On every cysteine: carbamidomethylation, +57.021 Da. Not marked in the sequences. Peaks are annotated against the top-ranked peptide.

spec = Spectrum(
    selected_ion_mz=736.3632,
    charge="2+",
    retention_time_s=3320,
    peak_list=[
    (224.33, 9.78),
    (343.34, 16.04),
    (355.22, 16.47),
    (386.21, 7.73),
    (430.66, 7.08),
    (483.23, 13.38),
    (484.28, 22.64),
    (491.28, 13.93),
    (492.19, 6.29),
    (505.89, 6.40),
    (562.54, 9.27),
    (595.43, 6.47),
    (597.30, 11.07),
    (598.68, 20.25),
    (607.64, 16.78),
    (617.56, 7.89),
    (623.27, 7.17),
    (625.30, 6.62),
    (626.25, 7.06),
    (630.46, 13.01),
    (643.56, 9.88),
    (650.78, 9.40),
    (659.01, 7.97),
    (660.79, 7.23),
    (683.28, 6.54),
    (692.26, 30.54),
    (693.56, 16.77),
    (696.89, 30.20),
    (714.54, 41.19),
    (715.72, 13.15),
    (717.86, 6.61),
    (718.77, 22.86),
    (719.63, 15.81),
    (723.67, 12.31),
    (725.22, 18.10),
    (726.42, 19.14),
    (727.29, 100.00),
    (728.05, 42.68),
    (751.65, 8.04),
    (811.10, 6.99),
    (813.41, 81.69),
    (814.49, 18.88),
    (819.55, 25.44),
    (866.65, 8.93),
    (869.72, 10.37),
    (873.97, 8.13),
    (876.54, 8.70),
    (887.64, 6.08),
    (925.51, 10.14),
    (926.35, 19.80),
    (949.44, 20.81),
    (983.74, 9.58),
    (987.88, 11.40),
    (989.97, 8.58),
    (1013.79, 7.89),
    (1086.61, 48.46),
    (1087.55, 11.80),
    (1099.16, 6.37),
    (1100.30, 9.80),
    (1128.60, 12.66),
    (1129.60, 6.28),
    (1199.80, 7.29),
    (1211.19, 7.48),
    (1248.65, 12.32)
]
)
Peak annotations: y2 224.33, y3 355.22, b4 386.21, y4 484.28, y5 597.30, y11++ 643.56, y6 726.42, parent-H2O++ 727.29, y7 813.41, y7 13C 814.49, y9 1086.61, y9 13C 1087.55, b11 1248.65
Peptide matches:
- VSAQCLSEIEMAK(+6), probability 99%
Elemental formula: C54[13C]6H104N16O22S2; Theoretical neutral mass: 1470.7154 Da; Error: -2.4 ppm; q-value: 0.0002; Stretches of unproven order: V1-S2, A3-Q4, C5-L6, A12-K13

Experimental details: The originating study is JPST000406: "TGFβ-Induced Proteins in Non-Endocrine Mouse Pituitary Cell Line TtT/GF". Species: Mus musculus. Experimental condition: strain: TtT/GF; material: cultured cells; silac mix: vehicle (light) and TGFβ (heavy); fraction: fraction 4. The digesting enzyme was trypsin. The mass spectrometer was LTQ Orbitrap. Fragments were measured at unit resolution, so match them within 0.5 m/z.